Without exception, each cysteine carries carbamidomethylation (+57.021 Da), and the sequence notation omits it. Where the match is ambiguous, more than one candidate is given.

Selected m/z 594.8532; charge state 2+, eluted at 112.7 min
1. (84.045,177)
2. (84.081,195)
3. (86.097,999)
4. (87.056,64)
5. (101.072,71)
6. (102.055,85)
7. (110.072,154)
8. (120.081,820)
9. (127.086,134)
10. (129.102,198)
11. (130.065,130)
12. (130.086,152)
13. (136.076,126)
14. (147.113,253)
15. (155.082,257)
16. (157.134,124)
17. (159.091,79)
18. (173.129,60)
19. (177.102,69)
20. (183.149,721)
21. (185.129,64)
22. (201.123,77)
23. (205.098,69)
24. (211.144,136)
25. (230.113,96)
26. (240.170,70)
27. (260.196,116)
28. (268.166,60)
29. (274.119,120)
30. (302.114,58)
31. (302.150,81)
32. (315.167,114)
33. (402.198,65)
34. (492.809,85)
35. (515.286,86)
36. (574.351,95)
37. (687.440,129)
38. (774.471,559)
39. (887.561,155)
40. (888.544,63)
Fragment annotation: Imm-L/I (86.10); Imm-F (120.08); internal PI-CO (183.15); y(7) (774.47); internal GP (155.08); y(1) (147.11); y(1)-H2O (129.10); Imm-K-NH3 (84.08); y(8) (887.56); y(1)-NH3 (130.09); internal PI (211.14); internal GP-CO (127.09); y(6) (687.44); y(2) (260.20); internal LSN (315.17); y(5) (574.35); y(9) 2+ (492.81); b(3) (302.15); internal IS (201.12); b(2) (205.10); a(2) (177.10); internal SLSN (402.20); Imm-N (87.06); internal IS-CO (173.13); internal GPI (268.17)
Ranked matches:
  FGPISLSNIIK 99%
Mods: none
Molecular formula: C56H93N13O15
Calculated monoisotopic mass: 1187.6914 Da
Mass error: +0.4 ppm
Explained intensity: 79%
Neutral mass: 1187.692 Da

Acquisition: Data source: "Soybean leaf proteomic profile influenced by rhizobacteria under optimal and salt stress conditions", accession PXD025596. The specimen is from Glycine max. Conditions of this sample: material: leaf; setting: growth chamber, vermiculite; time: 28 days after planting. The digesting enzyme was trypsin. Instrument | Q Exactive HF.